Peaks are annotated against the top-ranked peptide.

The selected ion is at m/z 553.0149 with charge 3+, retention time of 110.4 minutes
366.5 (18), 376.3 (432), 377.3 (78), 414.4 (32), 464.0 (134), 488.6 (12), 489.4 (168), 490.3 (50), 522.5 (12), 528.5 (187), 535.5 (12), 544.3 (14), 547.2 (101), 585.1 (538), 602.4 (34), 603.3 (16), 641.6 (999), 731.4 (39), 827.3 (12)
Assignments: 376.3 = y(1)+ +K[+229.1629]; 489.4 = y(2)+ +L; 602.4 = y(3)+ +I; 731.4 = y(4)+ +E; 414.4 = b(5)++; 464.0 = b(6)++ +V; 528.5 = b(7)++ +E; 585.1 = b(8)++ +I; 641.6 = b(9)++ +L; 547.2 = precursor-H2O+++; 377.3 = y(1)+ iso1; 490.3 = y(2)+ iso1; 603.3 = y(3)+ iso1
Assignment: [+229.1629]-QLQDIVEILK[+229.1629]
Posterior probability: 99%
Mods: a TMT 6/10/11-plex tag on the N-terminus and a TMT 6/10/11-plex tag on K10; Error: +0.1 ppm; Backbone bonds with an ion: 5 of 9; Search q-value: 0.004; Organism: Mus musculus; Order not fixed by the main ion series: Q1-I5

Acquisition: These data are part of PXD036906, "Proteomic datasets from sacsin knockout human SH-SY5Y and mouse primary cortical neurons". Origin (species): Mus musculus. Proteins were digested with trypsin. Peptides were fragmented with CID. Fragment tolerance: 0.5 m/z.